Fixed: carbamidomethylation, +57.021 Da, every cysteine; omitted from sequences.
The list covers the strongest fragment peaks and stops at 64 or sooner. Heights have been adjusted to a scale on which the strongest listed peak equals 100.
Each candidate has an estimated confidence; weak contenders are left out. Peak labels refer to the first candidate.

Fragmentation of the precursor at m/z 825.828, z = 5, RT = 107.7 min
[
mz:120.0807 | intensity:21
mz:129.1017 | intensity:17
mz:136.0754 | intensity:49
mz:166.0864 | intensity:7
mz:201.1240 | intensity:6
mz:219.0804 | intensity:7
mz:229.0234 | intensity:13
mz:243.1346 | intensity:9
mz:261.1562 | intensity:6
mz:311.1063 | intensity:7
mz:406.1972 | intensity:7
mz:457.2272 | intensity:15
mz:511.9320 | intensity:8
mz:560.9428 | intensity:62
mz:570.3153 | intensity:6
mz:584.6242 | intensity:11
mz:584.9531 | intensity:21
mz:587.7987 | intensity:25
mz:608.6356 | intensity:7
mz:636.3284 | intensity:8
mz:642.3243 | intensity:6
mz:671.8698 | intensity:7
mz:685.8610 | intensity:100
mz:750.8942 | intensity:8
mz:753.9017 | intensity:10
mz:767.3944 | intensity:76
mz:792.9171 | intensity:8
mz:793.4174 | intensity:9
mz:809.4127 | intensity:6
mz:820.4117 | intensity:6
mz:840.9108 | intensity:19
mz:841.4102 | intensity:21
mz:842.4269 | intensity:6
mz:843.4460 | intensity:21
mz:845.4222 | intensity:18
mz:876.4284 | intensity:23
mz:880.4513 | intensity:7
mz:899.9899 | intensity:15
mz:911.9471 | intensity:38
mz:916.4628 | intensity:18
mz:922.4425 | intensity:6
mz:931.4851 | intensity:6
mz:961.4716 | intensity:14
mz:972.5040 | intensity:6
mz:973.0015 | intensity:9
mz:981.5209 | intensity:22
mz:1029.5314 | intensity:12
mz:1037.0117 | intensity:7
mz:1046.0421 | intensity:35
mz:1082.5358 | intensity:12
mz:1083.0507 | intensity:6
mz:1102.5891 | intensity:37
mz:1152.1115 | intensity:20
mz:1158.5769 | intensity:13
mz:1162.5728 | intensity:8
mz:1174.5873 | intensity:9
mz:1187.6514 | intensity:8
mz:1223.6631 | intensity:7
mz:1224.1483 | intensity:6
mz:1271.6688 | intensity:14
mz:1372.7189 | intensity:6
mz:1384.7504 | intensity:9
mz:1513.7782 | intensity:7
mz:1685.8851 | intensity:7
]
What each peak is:
mz,ion
261.1562,y2
845.4222,y8
916.4628,y9
1029.5314,y10
1158.5769,y11
1384.7504,y13
1513.7782,y14
792.9171,y15^2
1685.8851,y16
843.4460,y16^2
899.9899,y17^2
981.5209,y18^2
1046.0421,y19^2
1102.5891,y20^2
1152.1115,y21^2
1187.6514,y22^2
1174.5873,b12
587.7987,b12^2
1271.6688,b13
636.3284,b13^2
685.8610,b14^2
767.3944,b15^2
511.9320,b15^3
840.9108,b16^2
560.9428,b16^3
876.4284,b17^2
584.6242,b17^3
911.9471,b18^2
961.4716,b19^2
1082.5358,b21^2
129.1017,y1-18
972.5040,y18-18^2
973.0015,y18-17^2
219.0804,M(+15.99)A internal
243.1346,LE internal
311.1063,YM(+15.99) internal
406.1972,LEY internal
136.0754,immonium Y
584.9531,b17^3 isotope
793.4174,y15^2 isotope
841.4102,b16^2 isotope
Candidates, best first: {"KGNYAERVGAGAPVYM(+15.99)AAVLEYLTAEILELAGNAARDNK": 0.99}
PTMs: oxidation on M16
Chemical formula: C181H290N50O58S
Calculated monoisotopic mass: 4124.1001 Da
Intensity explained: 82%
Bonds covered: 20 of 38
Residues the ladder does not order: K1-A12, G32-D37, N38-K39

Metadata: Source organism: Homo sapiens. Recorded for this sample: material: frontal cortex; clinical group: Alzheimer's disease. Proteolytic enzyme: Lys-N. Instrument = Orbitrap Eclipse; fragmentation = HCD.